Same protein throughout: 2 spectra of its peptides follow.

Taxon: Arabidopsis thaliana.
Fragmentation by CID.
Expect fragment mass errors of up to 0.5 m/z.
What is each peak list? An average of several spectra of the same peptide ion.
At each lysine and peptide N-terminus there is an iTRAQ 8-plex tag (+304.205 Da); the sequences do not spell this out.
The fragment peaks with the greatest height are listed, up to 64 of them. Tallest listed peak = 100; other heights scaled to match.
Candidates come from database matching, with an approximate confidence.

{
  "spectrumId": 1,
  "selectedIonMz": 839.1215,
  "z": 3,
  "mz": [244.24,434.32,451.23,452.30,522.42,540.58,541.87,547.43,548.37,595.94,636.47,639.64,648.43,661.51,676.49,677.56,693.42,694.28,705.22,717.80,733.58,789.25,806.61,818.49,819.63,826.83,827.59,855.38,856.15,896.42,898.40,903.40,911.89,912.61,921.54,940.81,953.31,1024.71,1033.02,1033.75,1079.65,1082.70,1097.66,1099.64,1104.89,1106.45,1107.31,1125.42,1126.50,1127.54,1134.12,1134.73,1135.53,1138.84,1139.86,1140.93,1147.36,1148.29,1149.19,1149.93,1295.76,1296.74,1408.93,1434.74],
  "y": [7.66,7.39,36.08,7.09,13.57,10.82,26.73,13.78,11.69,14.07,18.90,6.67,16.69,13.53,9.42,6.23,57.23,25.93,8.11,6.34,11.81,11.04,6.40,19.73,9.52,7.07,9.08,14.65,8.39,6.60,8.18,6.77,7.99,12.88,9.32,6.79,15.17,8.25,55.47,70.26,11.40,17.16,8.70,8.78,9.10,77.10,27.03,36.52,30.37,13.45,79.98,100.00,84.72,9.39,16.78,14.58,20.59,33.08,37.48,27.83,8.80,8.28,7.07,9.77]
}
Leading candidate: EITGINFSELGEDLGNAK (confidence 99%)
Annotation:
mz,ion
451.23,y1
452.30,y1 M+1
522.42,y2
547.43,b2
636.47,y3
648.43,b3 or b9²⁺
676.49,y4-NH3
693.42,y4
694.28,y4 M+1
705.22,b10²⁺ or b4
733.58,b11²⁺
806.61,y5
818.49,b5
819.63,b5 M+1
855.38,b13²⁺
911.89,b14²⁺
921.54,y6
940.81,b15²⁺
1033.02,b17²⁺
1079.65,b7
1295.76,b9
1296.74,b9 M+1
1408.93,b10

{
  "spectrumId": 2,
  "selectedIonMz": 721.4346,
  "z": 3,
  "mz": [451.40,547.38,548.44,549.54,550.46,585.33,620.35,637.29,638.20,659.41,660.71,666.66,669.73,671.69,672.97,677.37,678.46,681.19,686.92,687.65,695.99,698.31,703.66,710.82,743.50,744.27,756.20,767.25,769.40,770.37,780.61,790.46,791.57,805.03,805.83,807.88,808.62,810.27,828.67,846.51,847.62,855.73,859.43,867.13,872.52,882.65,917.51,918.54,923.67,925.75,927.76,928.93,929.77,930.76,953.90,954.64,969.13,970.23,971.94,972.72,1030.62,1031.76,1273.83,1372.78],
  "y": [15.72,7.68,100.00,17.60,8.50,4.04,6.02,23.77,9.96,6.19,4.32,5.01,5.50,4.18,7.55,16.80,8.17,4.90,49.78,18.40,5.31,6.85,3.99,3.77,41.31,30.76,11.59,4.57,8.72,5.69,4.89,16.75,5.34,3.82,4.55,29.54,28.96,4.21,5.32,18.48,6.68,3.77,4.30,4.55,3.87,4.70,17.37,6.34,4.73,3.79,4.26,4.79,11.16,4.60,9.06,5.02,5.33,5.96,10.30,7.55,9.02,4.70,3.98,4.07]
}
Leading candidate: DTVLLALQDVLEPK (confidence 99%)
Annotation:
mz,ion
451.40,y1
548.44,y2
549.54,y2 M+1
620.35,b3
637.29,b9²⁺
677.37,y3
678.46,y3 M+1
686.92,b10²⁺
743.50,b11²⁺
790.46,y4
791.57,y4 M+1
807.88,b12²⁺
846.51,b5
847.62,b5 M+1
917.51,b6
918.54,b6 M+1
1030.62,b7
1031.76,b7 M+1
1273.83,b9
1372.78,b10

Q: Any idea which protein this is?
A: Lysine--tRNA ligase, chloroplastic/mitochondrial (OVA5, Q9LJE2).

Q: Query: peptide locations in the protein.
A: EITGINFSELGEDLGNAK (403-420), DTVLLALQDVLEPK (421-434).

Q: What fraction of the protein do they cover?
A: Out of 602 residues, 32; that is 5%.